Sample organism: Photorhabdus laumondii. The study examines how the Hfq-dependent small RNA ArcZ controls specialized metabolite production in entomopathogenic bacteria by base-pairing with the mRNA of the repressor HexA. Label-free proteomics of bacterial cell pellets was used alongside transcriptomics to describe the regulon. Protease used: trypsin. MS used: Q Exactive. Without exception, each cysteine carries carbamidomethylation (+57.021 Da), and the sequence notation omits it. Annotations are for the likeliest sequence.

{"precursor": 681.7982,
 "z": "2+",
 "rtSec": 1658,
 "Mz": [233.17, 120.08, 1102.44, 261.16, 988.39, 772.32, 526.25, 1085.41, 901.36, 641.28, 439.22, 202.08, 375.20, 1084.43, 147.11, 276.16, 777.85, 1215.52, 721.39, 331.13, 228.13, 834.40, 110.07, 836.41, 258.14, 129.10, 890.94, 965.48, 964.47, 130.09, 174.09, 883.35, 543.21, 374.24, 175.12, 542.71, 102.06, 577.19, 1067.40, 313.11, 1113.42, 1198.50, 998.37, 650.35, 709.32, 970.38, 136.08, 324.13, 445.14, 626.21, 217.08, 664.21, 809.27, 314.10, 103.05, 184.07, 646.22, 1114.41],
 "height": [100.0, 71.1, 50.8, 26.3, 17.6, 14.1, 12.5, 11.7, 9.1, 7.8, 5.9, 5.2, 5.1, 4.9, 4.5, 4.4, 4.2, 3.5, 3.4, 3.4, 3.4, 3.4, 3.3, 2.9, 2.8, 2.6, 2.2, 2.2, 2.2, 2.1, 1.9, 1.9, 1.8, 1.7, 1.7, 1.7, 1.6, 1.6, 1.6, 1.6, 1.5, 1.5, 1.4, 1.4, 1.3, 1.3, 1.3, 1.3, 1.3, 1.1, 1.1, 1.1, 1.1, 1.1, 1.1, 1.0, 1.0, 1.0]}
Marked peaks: [(147.11, "y1+"), (276.16, "y2+"), (439.22, "y3+"), (526.25, "y4+"), (641.28, "y5+"), (772.32, "y6+"), (901.36, "y7+"), (988.39, "y8+"), (1102.44, "y9+"), (1215.52, "y10+"), (261.16, "b2+"), (375.20, "b3+"), (129.10, "y1-H2O+"), (130.09, "y1-NH3+"), (258.14, "y2-H2O+"), (883.35, "y7-H2O+"), (970.38, "y8-H2O+"), (1084.43, "y9-H2O+"), (1085.41, "y9-NH3+"), (542.71, "y9-H2O++"), (543.21, "y9-NH3++"), (233.17, "a2+"), (174.09, "NS-CO internal"), (184.07, "NS-H2O internal"), (202.08, "NS internal"), (217.08, "SE internal"), (228.13, "IN internal"), (313.11, "NSE-H2O internal"), (331.13, "NSE internal"), (102.06, "immonium E"), (120.08, "immonium F"), (136.08, "immonium Y")]
Peptide: FINSEMDSYEK
Match confidence: firm, 99%
Modified residues: none; Chemical formula: C59H87N13O22S; Monoisotopic mass: 1361.5809 Da; Error: +0.7 ppm